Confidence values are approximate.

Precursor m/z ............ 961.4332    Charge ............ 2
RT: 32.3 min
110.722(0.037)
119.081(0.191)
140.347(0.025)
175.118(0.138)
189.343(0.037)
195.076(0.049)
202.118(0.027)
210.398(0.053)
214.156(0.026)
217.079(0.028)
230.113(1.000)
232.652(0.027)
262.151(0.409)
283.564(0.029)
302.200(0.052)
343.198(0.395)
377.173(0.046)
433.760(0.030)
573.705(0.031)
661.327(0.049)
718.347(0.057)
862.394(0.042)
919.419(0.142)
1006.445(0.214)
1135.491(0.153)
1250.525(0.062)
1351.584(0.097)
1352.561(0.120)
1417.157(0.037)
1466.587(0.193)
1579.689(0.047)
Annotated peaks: y1 (175.12), a2 (202.12), b2 (230.11), y2 (262.15), b3 (343.20), y3 (377.17), y6 (661.33), y7 (718.35), y9 (862.39), y10 (919.42), y11 (1006.45), y12 (1135.49), y13 (1250.53), y14 (1351.58), y15 (1466.59), y16 (1579.69)
Assignment: TQLLDTDESGGSGGNLDSR [90%]
Molecular formula: C75H124N24O35; Calculated monoisotopic mass: 1920.8661 Da; Mass error: -7.4 ppm; Explained intensity: 80%; Protein match: Uncharacterized protein (PTTT1_LOCUS22232, A0A8J9X4N8); Location: 227-245; Taxon: Phaeodactylum tricornutum; Measured neutral mass: 1920.852 Da; Residues the ladder does not order: T1-Q2, G11-S12, G14-L16

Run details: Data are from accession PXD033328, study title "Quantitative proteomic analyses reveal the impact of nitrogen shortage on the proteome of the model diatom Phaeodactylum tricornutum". Taxonomy: Phaeodactylum tricornutum. Conditions of this sample: strain: Pt1 CCMP2561; material: cells; time: 7 days. Digestion of the proteins employed trypsin. Which instrument and fragmentation? Q Exactive HF and HCD.